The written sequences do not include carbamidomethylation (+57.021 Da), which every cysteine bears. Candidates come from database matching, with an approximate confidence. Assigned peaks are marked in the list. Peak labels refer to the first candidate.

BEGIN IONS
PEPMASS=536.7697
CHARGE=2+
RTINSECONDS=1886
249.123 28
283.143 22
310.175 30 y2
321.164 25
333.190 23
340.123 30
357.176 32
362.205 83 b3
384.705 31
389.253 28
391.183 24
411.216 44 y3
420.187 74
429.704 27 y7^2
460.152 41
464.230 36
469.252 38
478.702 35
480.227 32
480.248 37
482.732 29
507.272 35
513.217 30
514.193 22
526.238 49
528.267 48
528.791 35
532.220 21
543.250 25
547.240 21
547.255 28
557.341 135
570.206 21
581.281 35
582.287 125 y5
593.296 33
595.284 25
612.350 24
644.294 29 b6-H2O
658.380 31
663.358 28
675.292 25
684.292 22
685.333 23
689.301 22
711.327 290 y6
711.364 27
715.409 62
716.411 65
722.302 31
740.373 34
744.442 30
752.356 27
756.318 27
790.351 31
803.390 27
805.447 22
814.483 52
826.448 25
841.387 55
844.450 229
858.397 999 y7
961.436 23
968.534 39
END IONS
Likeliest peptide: TIFENGTYK, 99%
Calculated monoisotopic mass: 1071.5237 Da; Error: +1.1 ppm; Matched intensity: 44%; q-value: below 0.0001; Species: Flavobacterium johnsoniae; Order not fixed by the main ion series: T1-I2, N5-G6, Y8-K9

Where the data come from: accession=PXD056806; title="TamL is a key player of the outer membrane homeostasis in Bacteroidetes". The analysed material came from Flavobacterium johnsoniae. The study asks what the TamA-like lipoprotein TamL does in the Bacteroidota Flavobacterium johnsoniae, using an IPTG-controlled TamL depletion strain. Cells were grown with IPTG (TamL expressed) or without it (TamL depleted), and outer membrane fractions and outer membrane vesicles were compared by label-free proteomics, with lipidomics and pull-downs as further analyses. Conditions of this sample: medium: CYE medium. Enzyme: trypsin. Recorded on timsTOF Pro.